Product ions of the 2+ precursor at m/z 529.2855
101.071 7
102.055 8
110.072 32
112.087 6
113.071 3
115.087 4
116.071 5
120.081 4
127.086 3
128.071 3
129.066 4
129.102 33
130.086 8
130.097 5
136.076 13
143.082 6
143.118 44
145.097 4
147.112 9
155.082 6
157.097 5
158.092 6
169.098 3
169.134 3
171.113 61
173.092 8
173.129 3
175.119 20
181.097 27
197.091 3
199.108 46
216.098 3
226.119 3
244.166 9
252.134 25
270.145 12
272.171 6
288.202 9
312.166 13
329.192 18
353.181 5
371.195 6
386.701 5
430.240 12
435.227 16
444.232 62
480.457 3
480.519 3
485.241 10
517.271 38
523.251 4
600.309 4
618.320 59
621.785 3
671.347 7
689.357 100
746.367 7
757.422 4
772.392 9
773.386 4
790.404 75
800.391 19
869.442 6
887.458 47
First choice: AVPTATSTPGR
Est. probability: 99%
PTMs: none
Monoisotopic mass: 1056.5564 Da
Mass error: +0.1 ppm
Cleavages seen: 8 of 10
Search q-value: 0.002
Specificity: one end was not made by the enzyme
Matched peaks:
  175.119 y1+
  329.192 y3+
  430.240 y4+
  517.271 y5+
  618.320 y6+
  689.357 y7+
  790.404 y8+
  887.458 y9+
  444.232 y9++
  171.113 b2+
  158.092 y1-NH3+
  312.166 y3-NH3+
  600.309 y6-H2O+
  671.347 y7-H2O+
  772.392 y8-H2O+
  386.701 y8-H2O++
  869.442 y9-H2O+
  435.227 y9-H2O++
  143.118 a2+
  127.086 internal PG-CO
  145.097 internal TA-CO
  155.082 internal PG
  173.092 internal TA
  181.097 internal PT-H2O
  199.108 internal PT
  252.134 internal PTA-H2O
  270.145 internal PTA
  371.195 internal PTAT
  112.087 immonium R-NH3

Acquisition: Derived from Drosophila melanogaster. The enzyme used for digestion was trypsin. Instrument: Q Exactive; fragmentation: HCD.